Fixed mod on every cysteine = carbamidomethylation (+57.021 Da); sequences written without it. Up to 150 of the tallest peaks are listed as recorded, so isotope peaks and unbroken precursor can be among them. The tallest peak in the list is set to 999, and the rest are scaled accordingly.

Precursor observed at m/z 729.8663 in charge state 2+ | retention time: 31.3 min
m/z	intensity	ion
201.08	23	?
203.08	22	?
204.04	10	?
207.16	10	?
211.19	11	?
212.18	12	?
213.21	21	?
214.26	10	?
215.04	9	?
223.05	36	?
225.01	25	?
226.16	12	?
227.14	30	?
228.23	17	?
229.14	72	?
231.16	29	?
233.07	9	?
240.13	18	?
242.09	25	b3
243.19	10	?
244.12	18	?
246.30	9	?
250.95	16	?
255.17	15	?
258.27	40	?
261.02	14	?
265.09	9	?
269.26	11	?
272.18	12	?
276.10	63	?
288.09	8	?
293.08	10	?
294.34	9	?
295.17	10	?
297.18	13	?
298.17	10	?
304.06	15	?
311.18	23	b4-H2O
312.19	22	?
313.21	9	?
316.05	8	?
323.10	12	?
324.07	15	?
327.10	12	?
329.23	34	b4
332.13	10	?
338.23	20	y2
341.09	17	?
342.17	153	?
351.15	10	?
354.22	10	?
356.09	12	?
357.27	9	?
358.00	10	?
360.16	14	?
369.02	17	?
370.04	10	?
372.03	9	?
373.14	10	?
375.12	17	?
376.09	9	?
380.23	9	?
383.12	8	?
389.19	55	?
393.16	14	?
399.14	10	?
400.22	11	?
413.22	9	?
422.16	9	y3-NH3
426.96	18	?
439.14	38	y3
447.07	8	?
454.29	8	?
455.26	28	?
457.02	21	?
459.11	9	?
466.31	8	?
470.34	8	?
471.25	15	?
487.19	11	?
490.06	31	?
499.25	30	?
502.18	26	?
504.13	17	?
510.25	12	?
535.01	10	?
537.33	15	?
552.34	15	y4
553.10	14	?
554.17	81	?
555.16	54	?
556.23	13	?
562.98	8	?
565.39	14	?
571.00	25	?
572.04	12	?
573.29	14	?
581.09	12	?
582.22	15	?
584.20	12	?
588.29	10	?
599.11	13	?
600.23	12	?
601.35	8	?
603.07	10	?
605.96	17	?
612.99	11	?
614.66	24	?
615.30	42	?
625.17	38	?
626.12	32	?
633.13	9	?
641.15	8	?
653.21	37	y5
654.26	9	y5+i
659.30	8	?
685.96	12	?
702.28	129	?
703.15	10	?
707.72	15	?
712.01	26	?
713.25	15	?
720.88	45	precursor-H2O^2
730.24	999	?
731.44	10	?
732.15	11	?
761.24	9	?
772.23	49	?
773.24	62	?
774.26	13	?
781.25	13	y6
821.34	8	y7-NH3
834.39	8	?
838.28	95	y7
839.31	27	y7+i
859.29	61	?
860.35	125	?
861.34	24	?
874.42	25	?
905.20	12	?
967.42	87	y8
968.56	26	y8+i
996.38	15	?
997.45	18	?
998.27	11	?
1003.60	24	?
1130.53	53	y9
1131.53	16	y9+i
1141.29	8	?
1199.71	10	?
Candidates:
1. AAVSYEGQTLTYR (confidence 0.90)
Formula: C64H99N17O22
Calculated mass: 1457.7151 Da
Precursor error: +2.0 ppm
Matched intensity: 14%
Bond coverage: 9 of 12
Protein: Polyketide synthase PksJ (pksJ, P40806)
Location: 1171-1183
Order not fixed by the main ion series: A1-V3, Y12-R13

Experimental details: Taxon: Bacillus subtilis subsp. subtilis NCIB 3610 = ATCC 6051 = DSM 10. The protein sample was treated with trypsin for digestion. Precursor fragmentation: HCD. Fragments were measured at unit resolution, so match them within 0.5 m/z.